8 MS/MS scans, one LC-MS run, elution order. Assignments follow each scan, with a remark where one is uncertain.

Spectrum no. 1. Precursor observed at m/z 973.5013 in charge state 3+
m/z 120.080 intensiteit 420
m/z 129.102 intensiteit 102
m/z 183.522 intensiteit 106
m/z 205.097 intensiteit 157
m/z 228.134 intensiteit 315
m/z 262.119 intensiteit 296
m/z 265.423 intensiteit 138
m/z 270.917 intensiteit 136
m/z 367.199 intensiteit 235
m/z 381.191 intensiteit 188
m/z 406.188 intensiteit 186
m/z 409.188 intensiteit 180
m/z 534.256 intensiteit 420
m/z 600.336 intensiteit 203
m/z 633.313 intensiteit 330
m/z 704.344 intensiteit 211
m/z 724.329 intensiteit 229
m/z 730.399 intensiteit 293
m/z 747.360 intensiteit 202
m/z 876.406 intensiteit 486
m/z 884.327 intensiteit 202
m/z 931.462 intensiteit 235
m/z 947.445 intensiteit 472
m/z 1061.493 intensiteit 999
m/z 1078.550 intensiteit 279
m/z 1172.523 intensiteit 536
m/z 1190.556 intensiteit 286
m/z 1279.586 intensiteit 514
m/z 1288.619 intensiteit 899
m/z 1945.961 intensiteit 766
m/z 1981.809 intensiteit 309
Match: INNQYALNFVGLGLIVQNAENVQDGSK, probability 90%
Matched intensity: 62%
Peak assignments: {"120.080": "Imm-F", "129.102": "y1-H2O", "228.134": "b2", "262.119": "internal-NF", "406.188": "y4", "534.256": "y5", "633.313": "y6", "704.344": "b6", "747.360": "y7", "876.406": "y8", "931.462": "b8", "947.445": "y9", "1061.493": "y10", "1078.550": "b9", "1172.523": "y11-NH3", "1288.619": "y12"}

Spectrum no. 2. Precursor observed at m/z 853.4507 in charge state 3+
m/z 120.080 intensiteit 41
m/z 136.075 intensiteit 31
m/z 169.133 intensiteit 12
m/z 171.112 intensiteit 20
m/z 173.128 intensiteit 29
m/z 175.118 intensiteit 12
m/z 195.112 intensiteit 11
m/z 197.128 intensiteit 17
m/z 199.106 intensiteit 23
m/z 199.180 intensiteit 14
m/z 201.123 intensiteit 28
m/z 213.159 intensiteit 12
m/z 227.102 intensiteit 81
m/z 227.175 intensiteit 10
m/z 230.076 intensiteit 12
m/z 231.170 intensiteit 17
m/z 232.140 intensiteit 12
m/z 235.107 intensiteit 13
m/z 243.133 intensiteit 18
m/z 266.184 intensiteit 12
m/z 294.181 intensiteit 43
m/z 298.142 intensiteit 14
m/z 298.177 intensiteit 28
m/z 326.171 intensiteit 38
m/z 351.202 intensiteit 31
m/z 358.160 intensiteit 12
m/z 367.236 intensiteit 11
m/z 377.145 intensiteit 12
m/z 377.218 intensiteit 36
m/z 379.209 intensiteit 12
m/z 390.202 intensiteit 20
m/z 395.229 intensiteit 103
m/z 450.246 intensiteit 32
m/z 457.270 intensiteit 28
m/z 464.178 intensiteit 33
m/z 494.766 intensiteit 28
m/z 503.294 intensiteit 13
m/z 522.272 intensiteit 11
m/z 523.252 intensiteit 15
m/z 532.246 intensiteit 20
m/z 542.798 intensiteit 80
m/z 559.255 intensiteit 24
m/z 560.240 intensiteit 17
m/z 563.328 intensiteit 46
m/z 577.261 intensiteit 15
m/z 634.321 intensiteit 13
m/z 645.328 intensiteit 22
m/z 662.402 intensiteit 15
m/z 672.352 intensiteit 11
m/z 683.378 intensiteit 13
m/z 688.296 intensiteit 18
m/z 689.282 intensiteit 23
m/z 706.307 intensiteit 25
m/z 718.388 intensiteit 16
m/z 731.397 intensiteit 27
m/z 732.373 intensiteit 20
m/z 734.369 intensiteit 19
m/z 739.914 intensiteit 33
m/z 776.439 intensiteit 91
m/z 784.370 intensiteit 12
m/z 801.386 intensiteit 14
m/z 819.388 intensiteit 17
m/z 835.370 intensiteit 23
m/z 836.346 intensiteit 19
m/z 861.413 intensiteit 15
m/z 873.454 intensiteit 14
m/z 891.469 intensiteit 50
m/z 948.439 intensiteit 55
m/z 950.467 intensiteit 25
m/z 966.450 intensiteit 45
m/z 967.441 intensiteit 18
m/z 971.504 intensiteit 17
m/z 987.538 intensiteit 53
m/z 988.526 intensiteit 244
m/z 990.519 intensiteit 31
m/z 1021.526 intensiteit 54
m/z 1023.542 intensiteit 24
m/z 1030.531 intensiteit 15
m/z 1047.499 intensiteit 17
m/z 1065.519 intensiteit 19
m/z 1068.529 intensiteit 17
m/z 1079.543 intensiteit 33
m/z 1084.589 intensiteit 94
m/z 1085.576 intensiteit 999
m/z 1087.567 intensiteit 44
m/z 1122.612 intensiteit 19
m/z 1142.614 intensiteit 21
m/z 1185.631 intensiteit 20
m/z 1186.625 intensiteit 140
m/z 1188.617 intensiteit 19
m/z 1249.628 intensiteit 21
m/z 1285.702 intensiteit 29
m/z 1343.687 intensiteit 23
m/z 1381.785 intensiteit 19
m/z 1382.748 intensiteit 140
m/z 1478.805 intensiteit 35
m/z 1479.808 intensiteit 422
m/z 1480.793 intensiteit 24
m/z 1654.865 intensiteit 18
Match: ISFNDIEFLPPVTPPN(deam)NVIAFGR, probability 90%
Matched intensity: 69%
Peak assignments: {"120.080": "Imm-F", "169.133": "internal-PV-CO", "171.112": "internal-TP-CO", "173.128": "a2", "175.118": "y1", "195.112": "internal-PP", "197.128": "internal-PV", "199.106": "internal-TP", "201.123": "b2", "213.159": "internal-VI", "230.076": "internal-ND", "232.140": "y2", "235.107": "internal-SF", "243.133": "internal-IE", "294.181": "internal-PPV", "298.177": "internal-PVT", "358.160": "internal-DIE", "377.145": "internal-FND", "379.209": "y3", "390.202": "internal-IEF", "395.229": "internal-PPVT", "450.246": "y4", "464.178": "internal-SFND", "494.766": "y9(2+)", "523.252": "internal-PPN(deam)NV", "559.255": "b5-H2O", "560.240": "b5-NH3", "563.328": "y5", "577.261": "b5", "662.402": "y6", "731.397": "y14-H2O(2+)", "776.439": "y7", "801.386": "b7-H2O", "819.388": "b7", "891.469": "y8", "948.439": "b8-H2O", "966.450": "b8", "971.504": "y9-NH3", "988.526": "y9", "1068.529": "y10-NH3", "1079.543": "b9", "1085.576": "y10", "1186.625": "y11", "1285.702": "y12", "1382.748": "y13", "1479.808": "y14"}

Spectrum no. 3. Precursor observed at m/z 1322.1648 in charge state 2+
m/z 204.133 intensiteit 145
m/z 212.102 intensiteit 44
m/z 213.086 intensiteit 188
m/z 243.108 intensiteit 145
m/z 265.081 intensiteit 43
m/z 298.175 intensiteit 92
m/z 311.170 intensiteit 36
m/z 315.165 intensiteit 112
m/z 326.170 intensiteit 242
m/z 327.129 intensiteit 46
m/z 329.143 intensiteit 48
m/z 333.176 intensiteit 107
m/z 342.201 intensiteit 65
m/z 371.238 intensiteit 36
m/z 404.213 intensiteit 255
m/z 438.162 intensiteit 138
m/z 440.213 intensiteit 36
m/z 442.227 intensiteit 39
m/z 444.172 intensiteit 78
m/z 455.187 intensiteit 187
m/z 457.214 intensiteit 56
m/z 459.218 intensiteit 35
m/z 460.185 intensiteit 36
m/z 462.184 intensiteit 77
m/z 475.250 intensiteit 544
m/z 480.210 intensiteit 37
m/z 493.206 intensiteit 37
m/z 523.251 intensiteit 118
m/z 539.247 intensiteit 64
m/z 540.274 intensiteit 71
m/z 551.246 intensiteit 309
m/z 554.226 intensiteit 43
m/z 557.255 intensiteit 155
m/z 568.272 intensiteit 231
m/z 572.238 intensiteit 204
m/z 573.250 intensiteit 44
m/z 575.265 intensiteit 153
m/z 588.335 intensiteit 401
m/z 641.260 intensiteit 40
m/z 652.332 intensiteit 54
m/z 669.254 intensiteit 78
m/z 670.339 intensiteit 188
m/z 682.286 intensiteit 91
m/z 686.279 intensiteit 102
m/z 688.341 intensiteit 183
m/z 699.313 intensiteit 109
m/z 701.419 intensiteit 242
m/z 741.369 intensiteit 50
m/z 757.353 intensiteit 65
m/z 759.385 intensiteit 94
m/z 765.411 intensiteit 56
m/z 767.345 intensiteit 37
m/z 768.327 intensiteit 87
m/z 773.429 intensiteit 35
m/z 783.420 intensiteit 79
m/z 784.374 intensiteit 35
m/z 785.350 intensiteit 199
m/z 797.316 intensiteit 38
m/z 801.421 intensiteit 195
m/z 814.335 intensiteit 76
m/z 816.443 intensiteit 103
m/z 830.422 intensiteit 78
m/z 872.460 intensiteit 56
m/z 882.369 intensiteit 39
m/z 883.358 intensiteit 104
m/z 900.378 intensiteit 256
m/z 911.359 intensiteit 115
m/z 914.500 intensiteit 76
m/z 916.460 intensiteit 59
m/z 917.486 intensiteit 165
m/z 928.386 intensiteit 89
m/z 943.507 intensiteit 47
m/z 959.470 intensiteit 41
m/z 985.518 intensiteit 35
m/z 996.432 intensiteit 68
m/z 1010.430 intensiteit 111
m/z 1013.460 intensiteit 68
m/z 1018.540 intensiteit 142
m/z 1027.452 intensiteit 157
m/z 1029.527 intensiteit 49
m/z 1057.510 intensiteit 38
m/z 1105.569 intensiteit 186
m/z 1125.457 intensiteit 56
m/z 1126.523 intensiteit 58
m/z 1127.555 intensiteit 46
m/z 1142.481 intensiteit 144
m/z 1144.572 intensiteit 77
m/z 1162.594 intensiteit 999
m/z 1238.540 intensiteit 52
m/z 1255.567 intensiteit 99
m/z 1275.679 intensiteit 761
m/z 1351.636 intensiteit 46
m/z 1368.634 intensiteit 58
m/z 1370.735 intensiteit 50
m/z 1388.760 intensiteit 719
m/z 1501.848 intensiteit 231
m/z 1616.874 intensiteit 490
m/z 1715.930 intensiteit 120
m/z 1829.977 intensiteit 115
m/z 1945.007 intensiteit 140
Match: AGNPDIMDNVDIIIGSTTDIIAAEGK, probability 99%
Matched intensity: 73%
Peak assignments: {"204.133": "y2", "212.102": "internal-NP", "213.086": "internal-PD", "243.108": "b3", "315.165": "y3-H2O", "326.170": "internal-PDI", "327.129": "internal-NPD", "329.143": "internal-DNV", "333.176": "y3", "342.201": "internal-DII", "404.213": "y4", "438.162": "b5-NH3", "440.213": "internal-NPDI", "442.227": "internal-NVDI", "444.172": "internal-DNVD", "455.187": "b5", "457.214": "internal-PDIM", "460.185": "internal-MDNV", "475.250": "y5", "540.274": "a6", "551.246": "b6-NH3", "568.272": "b6", "572.238": "internal-PDIMD", "588.335": "y6", "682.286": "b7-NH3", "686.279": "internal-PDIMDN", "699.313": "b7", "701.419": "y7", "797.316": "b8-NH3", "814.335": "b8", "816.443": "y8", "911.359": "b9-NH3", "917.486": "y9", "928.386": "b9", "1010.430": "b10-NH3", "1018.540": "y10", "1027.452": "b10", "1029.527": "y20-H2O(2+)", "1105.569": "y11", "1125.457": "b11-NH3", "1142.481": "b11", "1144.572": "y12-H2O", "1162.594": "y12", "1238.540": "b12-NH3", "1255.567": "b12", "1275.679": "y13", "1368.634": "b13", "1370.735": "y14-H2O", "1388.760": "y14", "1501.848": "y15", "1616.874": "y16", "1715.930": "y17", "1829.977": "y18", "1945.007": "y19"}

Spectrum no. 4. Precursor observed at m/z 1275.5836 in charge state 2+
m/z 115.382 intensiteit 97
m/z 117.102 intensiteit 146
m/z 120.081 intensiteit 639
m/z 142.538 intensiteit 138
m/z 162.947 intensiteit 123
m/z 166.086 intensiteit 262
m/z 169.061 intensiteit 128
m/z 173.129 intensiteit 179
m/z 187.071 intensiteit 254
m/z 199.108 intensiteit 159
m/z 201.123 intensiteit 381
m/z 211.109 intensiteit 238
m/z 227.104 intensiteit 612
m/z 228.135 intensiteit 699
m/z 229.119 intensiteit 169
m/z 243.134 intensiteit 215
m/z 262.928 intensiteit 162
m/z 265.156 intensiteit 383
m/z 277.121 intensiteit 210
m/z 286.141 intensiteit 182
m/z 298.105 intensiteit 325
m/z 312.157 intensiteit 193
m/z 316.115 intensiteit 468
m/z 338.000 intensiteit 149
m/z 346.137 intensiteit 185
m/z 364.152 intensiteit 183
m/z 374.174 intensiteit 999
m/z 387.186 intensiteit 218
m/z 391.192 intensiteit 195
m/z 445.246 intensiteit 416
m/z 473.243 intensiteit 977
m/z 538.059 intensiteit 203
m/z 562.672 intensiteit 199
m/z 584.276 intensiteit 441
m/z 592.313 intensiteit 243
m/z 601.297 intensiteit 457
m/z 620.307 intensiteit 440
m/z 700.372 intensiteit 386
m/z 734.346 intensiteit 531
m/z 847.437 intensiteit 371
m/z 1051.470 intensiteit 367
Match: VQPEFVFNTTDESFESLEGEVF, probability 90%
Matched intensity: 58%
Peak assignments: {"120.081": "Imm-F", "166.086": "y1", "211.109": "b2-NH3", "228.135": "b2", "265.156": "y2", "286.141": "internal-GEV", "298.105": "internal-EGE-H2O", "316.115": "internal-EGE", "364.152": "internal-ESF", "374.174": "internal-PEF", "387.186": "internal-SLEG", "473.243": "internal-PEFV", "584.276": "b5-NH3", "601.297": "b5", "620.307": "internal-PEFVF", "700.372": "b6", "847.437": "b7"}

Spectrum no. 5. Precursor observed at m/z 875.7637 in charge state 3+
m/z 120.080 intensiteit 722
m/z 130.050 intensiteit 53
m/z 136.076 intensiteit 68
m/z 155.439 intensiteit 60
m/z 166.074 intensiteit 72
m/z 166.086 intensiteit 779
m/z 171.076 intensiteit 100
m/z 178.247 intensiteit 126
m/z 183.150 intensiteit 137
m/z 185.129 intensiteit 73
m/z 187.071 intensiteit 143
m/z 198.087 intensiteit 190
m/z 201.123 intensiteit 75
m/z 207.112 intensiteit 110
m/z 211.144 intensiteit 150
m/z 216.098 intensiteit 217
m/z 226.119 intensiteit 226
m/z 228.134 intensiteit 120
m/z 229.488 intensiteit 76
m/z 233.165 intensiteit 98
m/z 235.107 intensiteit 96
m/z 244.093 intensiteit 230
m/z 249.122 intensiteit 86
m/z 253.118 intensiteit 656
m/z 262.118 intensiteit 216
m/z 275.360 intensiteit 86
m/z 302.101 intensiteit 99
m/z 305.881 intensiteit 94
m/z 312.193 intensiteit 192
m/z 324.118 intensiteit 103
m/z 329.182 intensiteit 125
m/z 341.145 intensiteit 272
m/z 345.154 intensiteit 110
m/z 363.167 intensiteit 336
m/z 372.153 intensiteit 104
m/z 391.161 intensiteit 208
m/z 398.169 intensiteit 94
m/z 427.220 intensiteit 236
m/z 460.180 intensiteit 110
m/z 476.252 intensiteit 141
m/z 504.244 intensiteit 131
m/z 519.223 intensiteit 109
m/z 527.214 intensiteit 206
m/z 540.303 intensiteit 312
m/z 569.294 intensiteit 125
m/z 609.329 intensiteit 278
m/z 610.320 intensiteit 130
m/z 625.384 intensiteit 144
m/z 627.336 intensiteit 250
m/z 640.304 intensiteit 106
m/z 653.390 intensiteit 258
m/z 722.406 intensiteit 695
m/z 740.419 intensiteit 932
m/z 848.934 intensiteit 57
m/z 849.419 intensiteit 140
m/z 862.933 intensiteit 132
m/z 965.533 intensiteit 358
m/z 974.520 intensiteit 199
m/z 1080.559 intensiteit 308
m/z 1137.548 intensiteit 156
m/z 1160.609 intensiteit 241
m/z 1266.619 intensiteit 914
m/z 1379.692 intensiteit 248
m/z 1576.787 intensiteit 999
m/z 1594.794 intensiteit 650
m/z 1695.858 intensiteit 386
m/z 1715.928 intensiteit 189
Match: IPLTDLSPQDGELNTFIFNEQSF, probability 98%
Matched intensity: 76%
Peak assignments: {"120.080": "Imm-F", "166.086": "y1", "183.150": "a2", "187.071": "internal-GE", "198.087": "internal-NT-H2O", "201.123": "internal-LS", "211.144": "b2", "216.098": "internal-NT", "226.119": "internal-PQ", "228.134": "internal-LN", "235.107": "y2-H2O", "244.093": "internal-QD", "249.122": "internal-TF", "253.118": "y2", "262.118": "internal-FN", "302.101": "internal-DGE", "312.193": "internal-PLT", "329.182": "internal-LNT", "341.145": "internal-PQD", "363.167": "y3-H2O", "372.153": "internal-NEQ", "391.161": "internal-FNE", "398.169": "internal-PQDG", "427.220": "internal-PLTD", "476.252": "internal-LNTF", "504.244": "internal-IFNE", "519.223": "internal-FNEQ", "540.303": "b5", "627.336": "internal-PLTDLS", "653.390": "b6", "722.406": "b7-H2O", "740.419": "b7", "965.533": "b9", "1080.559": "b10", "1266.619": "b12", "1379.692": "b13", "1576.787": "b15-H2O", "1594.794": "b15"}

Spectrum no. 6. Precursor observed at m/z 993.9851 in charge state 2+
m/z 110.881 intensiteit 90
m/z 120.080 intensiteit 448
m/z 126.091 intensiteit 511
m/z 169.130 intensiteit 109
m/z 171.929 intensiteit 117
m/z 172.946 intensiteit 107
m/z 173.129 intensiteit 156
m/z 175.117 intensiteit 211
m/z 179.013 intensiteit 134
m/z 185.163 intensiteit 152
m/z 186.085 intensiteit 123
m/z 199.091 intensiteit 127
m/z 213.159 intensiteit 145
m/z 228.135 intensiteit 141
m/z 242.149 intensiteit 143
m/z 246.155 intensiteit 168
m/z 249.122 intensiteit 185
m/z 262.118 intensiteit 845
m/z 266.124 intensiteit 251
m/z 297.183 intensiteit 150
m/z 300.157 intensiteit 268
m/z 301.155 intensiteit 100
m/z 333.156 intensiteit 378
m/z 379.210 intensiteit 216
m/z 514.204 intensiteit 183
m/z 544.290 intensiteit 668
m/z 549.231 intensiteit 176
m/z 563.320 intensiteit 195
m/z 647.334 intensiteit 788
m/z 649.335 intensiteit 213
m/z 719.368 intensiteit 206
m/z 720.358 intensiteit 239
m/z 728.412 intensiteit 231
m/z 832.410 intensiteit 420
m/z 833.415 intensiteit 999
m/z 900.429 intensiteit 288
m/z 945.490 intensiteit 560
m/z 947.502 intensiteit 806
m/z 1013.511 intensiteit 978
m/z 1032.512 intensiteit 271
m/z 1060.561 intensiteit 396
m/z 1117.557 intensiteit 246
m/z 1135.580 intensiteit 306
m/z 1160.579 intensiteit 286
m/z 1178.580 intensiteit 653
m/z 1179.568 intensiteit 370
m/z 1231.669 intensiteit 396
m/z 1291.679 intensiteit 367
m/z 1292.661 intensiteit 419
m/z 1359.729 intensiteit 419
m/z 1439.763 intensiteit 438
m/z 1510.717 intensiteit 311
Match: FNASEFLTSFDALHQLF, probability 90%
Matched intensity: 27%
Peak assignments: {"120.080": "Imm-F", "262.118": "b2", "300.157": "internal-DAL", "333.156": "b3", "379.210": "internal-LHQ", "544.290": "y4", "549.231": "b5", "728.412": "y6", "1160.579": "y10-H2O", "1178.580": "y10", "1291.679": "y11"}

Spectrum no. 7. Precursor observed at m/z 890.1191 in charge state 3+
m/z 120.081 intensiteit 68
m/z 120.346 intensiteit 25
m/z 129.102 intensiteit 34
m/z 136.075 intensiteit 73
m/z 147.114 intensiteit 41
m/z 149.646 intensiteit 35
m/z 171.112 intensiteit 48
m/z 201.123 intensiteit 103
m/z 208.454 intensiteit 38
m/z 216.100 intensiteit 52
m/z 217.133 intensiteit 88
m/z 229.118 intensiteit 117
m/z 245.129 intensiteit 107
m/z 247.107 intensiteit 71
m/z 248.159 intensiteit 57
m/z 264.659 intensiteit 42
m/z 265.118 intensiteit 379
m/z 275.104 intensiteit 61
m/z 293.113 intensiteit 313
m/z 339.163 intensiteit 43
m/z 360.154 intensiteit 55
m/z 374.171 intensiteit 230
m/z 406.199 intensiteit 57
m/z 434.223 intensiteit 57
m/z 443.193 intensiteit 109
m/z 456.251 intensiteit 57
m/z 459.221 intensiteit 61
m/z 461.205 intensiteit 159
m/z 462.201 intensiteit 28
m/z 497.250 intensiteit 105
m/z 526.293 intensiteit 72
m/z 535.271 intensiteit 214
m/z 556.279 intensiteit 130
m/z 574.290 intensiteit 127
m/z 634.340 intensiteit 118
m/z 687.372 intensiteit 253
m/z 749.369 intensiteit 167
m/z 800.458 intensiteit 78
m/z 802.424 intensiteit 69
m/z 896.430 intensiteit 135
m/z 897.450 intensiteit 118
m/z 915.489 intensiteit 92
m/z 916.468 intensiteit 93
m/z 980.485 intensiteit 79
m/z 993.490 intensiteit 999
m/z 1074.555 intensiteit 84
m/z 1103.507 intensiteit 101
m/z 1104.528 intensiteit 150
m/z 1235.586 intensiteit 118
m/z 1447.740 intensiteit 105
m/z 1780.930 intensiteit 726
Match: EYLPFESLILDLNQPFDVTE(cam)TK, probability 90%
Matched intensity: 67%
Peak assignments: {"120.081": "Imm-F", "129.102": "y1-H2O", "136.075": "Imm-Y", "147.114": "y1", "201.123": "internal-SL", "217.133": "internal-PF-CO", "229.118": "internal-LD", "245.129": "internal-PF", "248.159": "y2", "265.118": "a2", "275.104": "b2-H2O", "293.113": "b2", "360.154": "internal-PFD", "374.171": "internal-PFE", "406.199": "b3", "434.223": "y3", "459.221": "internal-PFDV", "461.205": "internal-PFES", "497.250": "y8(2+)", "535.271": "y4", "574.290": "internal-PFESL", "634.340": "y5", "687.372": "internal-PFESLI", "749.369": "y6", "896.430": "y7", "993.490": "y8", "1074.555": "b9-H2O", "1104.528": "y9-NH3", "1235.586": "y10"}

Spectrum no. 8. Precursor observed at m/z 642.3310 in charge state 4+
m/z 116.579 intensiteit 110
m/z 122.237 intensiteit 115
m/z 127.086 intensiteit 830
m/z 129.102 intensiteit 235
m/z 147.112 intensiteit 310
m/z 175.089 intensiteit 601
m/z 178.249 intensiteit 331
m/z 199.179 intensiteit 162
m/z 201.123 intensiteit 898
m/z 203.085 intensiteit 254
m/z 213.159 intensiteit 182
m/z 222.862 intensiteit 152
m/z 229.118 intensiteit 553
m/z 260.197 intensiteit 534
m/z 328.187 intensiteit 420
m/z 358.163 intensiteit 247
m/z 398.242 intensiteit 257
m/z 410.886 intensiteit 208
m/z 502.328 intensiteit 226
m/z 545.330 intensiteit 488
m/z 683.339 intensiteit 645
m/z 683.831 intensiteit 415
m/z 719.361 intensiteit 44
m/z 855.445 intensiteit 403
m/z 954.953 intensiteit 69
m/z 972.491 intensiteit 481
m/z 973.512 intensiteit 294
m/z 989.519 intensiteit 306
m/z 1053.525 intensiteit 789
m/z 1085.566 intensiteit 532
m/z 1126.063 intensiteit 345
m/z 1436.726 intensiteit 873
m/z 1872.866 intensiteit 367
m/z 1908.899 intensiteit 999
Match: AMLEDLAILTGAQVITDDLGLDLK and a calcium ion in place of two protons (+37.947 Da), position not fixed by the fragments, probability 40%
Peak assignments: {"129.102": "y1-H2O", "147.112": "y1", "175.089": "a2", "203.085": "b2", "260.197": "y2", "358.163": "internal-LED", "545.330": "y5", "855.445": "y16(2+)", "1126.063": "y21(2+)", "1908.899": "b18"}

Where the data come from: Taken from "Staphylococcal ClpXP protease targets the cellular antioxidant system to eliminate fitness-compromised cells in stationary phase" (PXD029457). Species sampled: Staphylococcus aureus. Proteins were proteolysed with trypsin. Data acquired on Orbitrap Fusion Lumos.